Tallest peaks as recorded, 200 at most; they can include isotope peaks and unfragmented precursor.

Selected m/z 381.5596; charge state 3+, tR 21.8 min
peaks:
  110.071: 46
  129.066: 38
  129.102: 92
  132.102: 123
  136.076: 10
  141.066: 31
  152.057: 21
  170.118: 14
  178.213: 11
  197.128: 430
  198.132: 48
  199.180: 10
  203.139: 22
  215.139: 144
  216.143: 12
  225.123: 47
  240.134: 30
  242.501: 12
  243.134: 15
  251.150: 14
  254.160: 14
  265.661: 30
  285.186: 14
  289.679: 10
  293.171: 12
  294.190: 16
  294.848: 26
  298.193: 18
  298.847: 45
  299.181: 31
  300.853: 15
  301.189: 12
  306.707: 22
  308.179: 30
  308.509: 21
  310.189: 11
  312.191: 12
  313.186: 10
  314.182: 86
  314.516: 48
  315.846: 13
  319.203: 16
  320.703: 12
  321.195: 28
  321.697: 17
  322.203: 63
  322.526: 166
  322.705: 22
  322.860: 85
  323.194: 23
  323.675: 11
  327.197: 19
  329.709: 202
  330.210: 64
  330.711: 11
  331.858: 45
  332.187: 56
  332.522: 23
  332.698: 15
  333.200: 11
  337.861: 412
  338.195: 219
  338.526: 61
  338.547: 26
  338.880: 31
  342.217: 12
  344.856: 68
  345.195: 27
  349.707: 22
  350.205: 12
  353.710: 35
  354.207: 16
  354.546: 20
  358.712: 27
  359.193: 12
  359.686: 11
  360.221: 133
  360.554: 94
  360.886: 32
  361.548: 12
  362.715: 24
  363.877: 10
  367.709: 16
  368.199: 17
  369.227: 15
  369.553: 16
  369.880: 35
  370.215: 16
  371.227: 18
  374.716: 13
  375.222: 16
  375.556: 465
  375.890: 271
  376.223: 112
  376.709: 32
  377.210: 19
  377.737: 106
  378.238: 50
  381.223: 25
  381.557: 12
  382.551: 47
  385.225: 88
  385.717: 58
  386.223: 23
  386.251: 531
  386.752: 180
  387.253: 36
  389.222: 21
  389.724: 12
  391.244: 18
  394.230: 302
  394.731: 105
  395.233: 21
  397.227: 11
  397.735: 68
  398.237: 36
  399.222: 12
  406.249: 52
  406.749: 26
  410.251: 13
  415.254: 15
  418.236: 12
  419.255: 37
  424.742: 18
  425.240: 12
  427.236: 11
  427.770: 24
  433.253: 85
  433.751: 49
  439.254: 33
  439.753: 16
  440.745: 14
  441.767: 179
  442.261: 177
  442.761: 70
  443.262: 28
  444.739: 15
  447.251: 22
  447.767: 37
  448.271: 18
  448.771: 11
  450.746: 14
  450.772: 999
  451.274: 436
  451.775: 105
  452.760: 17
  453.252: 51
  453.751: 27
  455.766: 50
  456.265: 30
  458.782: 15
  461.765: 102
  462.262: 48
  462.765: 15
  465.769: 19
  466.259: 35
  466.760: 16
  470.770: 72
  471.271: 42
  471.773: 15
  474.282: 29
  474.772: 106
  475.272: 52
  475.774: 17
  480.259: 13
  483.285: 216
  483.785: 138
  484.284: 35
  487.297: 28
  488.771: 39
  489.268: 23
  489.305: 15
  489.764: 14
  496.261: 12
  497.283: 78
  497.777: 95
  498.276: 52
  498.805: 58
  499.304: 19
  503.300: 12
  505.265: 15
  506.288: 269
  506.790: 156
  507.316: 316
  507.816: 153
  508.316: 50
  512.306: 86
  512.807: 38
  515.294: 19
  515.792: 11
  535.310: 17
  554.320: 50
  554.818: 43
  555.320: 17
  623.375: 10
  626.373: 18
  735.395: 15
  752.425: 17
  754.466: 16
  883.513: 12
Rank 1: ELEKRRQAL (confidence 99%)
Formula: C48H87N17O15
Monoisotopic mass: 1141.6568 Da
Backbone bonds with an ion: 7 of 8
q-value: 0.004
Residues the ladder does not order: R6-Q7
Annotated peaks:
132.10  y1
203.14  y2
215.14  a2
216.14  a2 13C
225.12  b2-H2O
243.13  b2
300.85  y7^3
301.19  y7^3 13C
313.19  y3-H2O
322.20  y5^2
322.71  y5^2 13C
338.55  y8^3
338.88  y8^3 13C
371.23  internal LEK
375.56  precursor-H2O^3
375.89  precursor-H2O^3 13C
376.22  precursor-H2O^3 13C2
377.74  y6-NH3^2
378.24  y6-NH3^2 13C
381.56  precursor^3
386.25  y6^2
386.75  y6^2 13C
387.25  y6^2 13C2
397.74  b6-H2O^2
398.24  b6-H2O^2 13C
441.77  y7-H2O^2
442.26  y7-NH3^2
442.76  y7-NH3^2 13C
443.26  y7-NH3^2 13C2
450.77  y7^2
451.27  y7^2 13C
451.78  y7^2 13C2
461.77  b7-H2O^2
470.77  b7^2
471.27  b7^2 13C
471.77  b7^2 13C2
487.30  y4
497.28  b8-H2O^2
497.78  b8-NH3^2
498.28  b8-NH3^2 13C
498.81  y8-NH3^2
499.30  y8-NH3^2 13C
506.29  b8^2
506.79  b8^2 13C
507.32  y8^2
507.82  y8^2 13C
508.32  y8^2 13C2
512.31  internal RRQA
626.37  y5-NH3
754.47  y6-NH3
883.51  y7-NH3

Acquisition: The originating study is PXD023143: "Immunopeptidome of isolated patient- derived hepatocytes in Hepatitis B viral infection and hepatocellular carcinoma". Sample source (organism): Homo sapiens. The sample: extract: HLA-I bound peptides (immunoprecipitation). The workflow contained no protease digestion step. Spectra from Orbitrap Fusion Lumos, fragmentation method HCD.